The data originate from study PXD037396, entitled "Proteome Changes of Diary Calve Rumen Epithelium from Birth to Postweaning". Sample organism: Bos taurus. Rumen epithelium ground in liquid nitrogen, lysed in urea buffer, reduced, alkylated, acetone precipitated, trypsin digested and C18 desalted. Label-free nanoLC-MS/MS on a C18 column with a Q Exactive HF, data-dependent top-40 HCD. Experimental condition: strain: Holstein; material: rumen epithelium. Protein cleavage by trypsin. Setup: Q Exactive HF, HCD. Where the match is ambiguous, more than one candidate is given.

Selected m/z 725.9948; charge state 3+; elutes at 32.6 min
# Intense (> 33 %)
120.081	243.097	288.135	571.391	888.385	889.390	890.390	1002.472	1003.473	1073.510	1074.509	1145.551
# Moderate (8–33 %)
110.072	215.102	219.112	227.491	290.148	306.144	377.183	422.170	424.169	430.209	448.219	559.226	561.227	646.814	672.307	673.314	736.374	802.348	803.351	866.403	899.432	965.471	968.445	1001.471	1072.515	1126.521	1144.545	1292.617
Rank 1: (+26)-TDFQQGC(cam)AETLYHSVHEK (30%) or none of these (70%)
Precursor neutral mass: 2174.963 Da
Fragment annotation: 110.072 is immonium H; 120.081 is immonium F; 215.102 is a2; 243.097 is b2; 736.374 is y6; 899.432 is y7